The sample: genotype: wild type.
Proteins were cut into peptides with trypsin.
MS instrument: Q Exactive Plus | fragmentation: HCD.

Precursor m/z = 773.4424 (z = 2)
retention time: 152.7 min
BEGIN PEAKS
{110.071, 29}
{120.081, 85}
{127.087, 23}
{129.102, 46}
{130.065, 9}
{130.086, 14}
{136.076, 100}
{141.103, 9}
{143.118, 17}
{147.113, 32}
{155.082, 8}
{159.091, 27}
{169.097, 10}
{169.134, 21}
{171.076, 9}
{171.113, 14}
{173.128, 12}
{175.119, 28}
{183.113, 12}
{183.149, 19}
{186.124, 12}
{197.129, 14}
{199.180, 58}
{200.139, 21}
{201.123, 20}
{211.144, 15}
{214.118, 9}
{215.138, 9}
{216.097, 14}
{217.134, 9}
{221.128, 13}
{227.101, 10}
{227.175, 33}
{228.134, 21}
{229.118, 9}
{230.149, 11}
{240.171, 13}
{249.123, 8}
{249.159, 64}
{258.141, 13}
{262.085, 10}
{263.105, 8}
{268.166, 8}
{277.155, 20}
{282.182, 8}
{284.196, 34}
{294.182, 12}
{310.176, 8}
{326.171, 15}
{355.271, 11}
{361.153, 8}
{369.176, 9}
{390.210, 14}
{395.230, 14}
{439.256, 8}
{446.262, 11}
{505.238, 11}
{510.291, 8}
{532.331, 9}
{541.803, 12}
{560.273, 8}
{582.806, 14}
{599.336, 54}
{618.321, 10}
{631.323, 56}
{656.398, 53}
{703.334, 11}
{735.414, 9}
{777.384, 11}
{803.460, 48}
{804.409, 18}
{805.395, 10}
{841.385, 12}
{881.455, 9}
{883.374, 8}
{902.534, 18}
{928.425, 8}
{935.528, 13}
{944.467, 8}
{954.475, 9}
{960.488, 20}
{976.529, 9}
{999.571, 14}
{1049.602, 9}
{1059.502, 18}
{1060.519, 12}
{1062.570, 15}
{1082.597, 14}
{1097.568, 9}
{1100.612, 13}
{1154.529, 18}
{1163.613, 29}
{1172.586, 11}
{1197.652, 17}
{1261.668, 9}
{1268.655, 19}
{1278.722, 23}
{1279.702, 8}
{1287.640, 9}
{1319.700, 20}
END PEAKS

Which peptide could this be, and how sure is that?
LIGVTC[Carbamidomethyl]VFPIDLAK, 99%

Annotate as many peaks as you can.
120.081: immonium F
199.180: a2
656.398: y6
803.460: y7
129.102: y1-18
284.196: b3
227.175: b2
147.113: y1
1163.613: y10
200.139: y2-18
201.123: y2-17
1319.700: y12
902.534: y8
326.171: PID internal
1062.570: y9
1082.597: b10-18
130.086: y1-17
1100.612: b10
446.262: y4
439.256: PIDL internal
361.153: VTC[Carbamidomethyl] internal
510.291: PIDLA internal

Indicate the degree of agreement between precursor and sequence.
Theoretical m/z 773.4391; mass error +4.3 ppm.

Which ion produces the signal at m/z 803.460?
Peak m/z 803.460 -> y7: the last 7 residues (FPIDLAK), charge 1+.